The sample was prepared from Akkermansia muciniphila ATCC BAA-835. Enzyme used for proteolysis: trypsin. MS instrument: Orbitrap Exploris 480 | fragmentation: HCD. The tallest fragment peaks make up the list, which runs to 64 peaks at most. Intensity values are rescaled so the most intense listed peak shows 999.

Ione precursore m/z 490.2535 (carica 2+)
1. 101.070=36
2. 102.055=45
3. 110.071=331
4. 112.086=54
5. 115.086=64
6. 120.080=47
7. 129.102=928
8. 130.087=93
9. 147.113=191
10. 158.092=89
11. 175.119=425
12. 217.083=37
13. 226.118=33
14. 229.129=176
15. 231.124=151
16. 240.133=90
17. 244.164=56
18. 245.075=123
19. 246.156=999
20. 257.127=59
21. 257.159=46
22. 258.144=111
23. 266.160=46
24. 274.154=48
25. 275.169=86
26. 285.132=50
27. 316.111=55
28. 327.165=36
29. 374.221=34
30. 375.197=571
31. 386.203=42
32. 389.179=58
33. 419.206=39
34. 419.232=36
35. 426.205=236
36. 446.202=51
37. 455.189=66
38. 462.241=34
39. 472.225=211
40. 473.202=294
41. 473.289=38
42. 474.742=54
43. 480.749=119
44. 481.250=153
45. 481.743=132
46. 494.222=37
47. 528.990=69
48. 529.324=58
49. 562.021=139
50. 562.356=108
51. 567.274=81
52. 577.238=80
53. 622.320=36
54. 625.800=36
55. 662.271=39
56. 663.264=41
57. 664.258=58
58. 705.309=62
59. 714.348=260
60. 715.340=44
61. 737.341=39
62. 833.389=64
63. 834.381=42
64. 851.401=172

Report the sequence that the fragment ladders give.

The precursor m/z of 490.2535 at charge 2+ translates to a neutral mass of 978.492 Da.

y series, read from the C-terminus, beginning at water plus a proton (19.018):
y1 147.113: +128.095 = K
y2 275.169: +128.056 = Q
y4 567.274: +292.105 = a gap that could be E + Y
y5 714.348: +147.074 = F
y6 851.401: +137.053 = H
Spacing between the final y ion and MH+: 128.10 = K

b series | from N-terminus | start H+ (1.007):
b2 266.160: +265.153 = a gap that could be H + K
b(n) 833.389: +567.229 = a gap of unknown composition
Spacing between the final b ion and MH+ minus water: 128.10 = K

The steps fix KHF[292.105]QK, where a mass stands for residues that they leave open.

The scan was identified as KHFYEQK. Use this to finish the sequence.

The gap of 292.105 is YE, calculated 292.106.
Whole peptide: calculated 978.492 Da, measured 978.492.

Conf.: firm, 99%
What each peak is:
129.102,y1-H2O+
110.071,H immonium
714.348,y5+
426.205,y6++
147.113,y1+
851.401,y6+
481.250,precursor-H2O++
481.743,precursor-NH3++
258.144,y2-NH3+
130.087,y1-NH3+
275.169,y2+
567.274,y4+
577.238,HFYE internal
833.389,b6+
120.080,F immonium
257.159,y2-H2O+
266.160,b2+
102.055,E immonium
386.203,y3-H2O+
834.381,y6-NH3+
101.070,Q immonium